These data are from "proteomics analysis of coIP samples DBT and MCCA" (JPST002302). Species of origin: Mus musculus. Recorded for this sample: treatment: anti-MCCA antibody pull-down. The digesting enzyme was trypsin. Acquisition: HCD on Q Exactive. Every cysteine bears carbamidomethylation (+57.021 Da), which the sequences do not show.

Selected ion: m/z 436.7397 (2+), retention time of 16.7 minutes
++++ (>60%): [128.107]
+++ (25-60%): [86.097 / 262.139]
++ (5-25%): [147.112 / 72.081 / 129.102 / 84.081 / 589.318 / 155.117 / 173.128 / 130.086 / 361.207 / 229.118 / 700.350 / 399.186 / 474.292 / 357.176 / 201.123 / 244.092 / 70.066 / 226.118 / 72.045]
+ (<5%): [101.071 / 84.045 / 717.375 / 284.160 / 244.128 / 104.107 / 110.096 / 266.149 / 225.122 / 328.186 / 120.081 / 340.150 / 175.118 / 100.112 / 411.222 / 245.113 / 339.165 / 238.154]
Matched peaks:
y1 +K 147.112
y2 +D 262.139
y3 +V 361.207
y4 +L 474.292
y5 +D 589.318
y6 +Q 717.375
b2 +(ac)-LQ 284.160
b3 +D 399.186
y1-H2O 129.102
y1-NH3 130.086
y2-H2O 244.128
y2-NH3 245.113
y6-NH3 700.350
b2-H2O 266.149
a1 128.107
internal DL-CO 201.123
internal DL 229.118
internal QD 244.092
internal DLV 328.186
internal QDL 357.176
immonium V 72.081
immonium Q-NH3 84.045
immonium K-NH3 84.081
immonium L/I 86.097
immonium Q 101.071
Proposed sequence: (ac)-LQDLVDK
Certainty: high
Other contenders: n/a
PTMs: acetylation on the N-terminus | Elemental formula: C38H65N9O14 | Bond coverage: 6 of 6 | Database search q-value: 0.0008 | Precursor neutral mass: 871.465 Da | Residues whose order the peaks leave open: none